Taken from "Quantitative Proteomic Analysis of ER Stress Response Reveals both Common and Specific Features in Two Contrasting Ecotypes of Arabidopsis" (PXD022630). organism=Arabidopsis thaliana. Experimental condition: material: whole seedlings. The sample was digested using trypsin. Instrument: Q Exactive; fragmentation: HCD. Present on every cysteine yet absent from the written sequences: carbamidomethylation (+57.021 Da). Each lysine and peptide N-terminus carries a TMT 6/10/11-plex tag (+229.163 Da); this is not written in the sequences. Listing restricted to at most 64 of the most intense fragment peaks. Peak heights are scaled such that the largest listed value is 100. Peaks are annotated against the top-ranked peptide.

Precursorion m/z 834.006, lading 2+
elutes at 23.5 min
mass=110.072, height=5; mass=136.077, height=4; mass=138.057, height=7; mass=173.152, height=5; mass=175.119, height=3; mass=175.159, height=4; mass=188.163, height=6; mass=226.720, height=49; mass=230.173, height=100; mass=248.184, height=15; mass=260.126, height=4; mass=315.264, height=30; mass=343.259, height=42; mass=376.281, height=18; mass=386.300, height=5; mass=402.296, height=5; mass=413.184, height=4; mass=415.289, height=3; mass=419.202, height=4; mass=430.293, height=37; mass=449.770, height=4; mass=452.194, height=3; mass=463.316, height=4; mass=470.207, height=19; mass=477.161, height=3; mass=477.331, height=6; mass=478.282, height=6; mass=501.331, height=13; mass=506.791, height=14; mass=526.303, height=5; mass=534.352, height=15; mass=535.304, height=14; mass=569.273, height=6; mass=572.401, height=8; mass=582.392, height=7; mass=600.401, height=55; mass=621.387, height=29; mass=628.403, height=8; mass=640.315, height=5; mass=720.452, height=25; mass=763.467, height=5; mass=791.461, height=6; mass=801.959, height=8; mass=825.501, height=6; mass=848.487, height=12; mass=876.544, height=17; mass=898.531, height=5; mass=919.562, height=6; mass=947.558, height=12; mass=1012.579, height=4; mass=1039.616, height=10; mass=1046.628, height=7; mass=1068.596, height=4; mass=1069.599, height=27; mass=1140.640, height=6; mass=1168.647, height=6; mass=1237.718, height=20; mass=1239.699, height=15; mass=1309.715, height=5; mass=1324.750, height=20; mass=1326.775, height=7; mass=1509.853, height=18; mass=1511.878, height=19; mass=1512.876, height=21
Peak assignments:
136.077	immonium Y
230.173	tag ion
315.264	a1
343.259	b1
376.281	y1
402.296	a2
419.202	PTYG internal
430.293	b2
477.331	y2
534.352	y3
600.401	a4
621.387	y4
628.403	b4
720.452	y5
763.467	a5
791.461	b5
825.501	prec-NH3^2
848.487	b6
876.544	y7
919.562	a7
947.558	b7
1039.616	y8
1046.628	b8
1237.718	y10
1324.750	y11
Peptide call: ISPTYGVVSGTK (confidence 0.99)
Mods: only the fixed ones; Chemical formula: C70[13C]8H129N15[15N]2O22; Explained intensity: 58%; Observed mass: 1665.997 Da; Order taken from the database: P3-T4